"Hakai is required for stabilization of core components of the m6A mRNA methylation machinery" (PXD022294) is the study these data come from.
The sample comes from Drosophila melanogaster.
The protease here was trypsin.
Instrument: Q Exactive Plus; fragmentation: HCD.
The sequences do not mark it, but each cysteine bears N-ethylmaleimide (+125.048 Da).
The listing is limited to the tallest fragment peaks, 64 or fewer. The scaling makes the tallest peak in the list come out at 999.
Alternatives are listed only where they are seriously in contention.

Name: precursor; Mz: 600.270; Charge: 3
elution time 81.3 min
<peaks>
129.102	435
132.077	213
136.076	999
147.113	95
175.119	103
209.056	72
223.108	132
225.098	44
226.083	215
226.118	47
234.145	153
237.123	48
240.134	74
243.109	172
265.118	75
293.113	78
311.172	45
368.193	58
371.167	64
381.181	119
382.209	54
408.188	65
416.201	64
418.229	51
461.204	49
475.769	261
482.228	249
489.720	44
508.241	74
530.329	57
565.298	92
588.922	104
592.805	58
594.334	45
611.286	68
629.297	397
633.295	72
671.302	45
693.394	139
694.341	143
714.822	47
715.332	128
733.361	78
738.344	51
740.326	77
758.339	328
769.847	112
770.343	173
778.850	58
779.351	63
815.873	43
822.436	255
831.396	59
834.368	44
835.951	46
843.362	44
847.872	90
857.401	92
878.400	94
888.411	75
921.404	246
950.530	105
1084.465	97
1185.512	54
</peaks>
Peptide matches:
1. NQQDKTYYEFTM(ox)SK (prob. 99%)
Modifications: oxidation on M12 | Chemical formula: C78H115N19O28S | Theoretical neutral mass: 1797.7880 Da | Precursor neutral mass: 1797.788 Da | Order not fixed by the main ion series: N1-Q2, D4-K5
Interpreted peaks: y1 147.113, y2 234.145, y3 381.181, y4 482.228, y5 629.297, y6 758.339, y7 921.404, y7(2+) 461.204, y8 1084.465, y9 1185.512, y11(2+) 714.822, y12(2+) 778.850, b2 243.109, b3 371.167, b6 715.332, b7 878.400, y1-H2O 129.102, y4-CH4SO 418.229, y5-CH4SO 565.298, y5-H2O 611.286, y6-CH4SO 694.341, y6-H2O 740.326, y7-CH4SO 857.401, y12-H2O(2+) 769.847, y12-NH3(2+) 770.343, y13-NH3(2+) 834.368, b2-H2O 225.098, b2-NH3 226.083, internal-TY-CO 237.123, internal-TY 265.118, internal-YE 293.113, internal-DKTY 508.241, immonium Y 136.076, y12(2+) M+1 779.351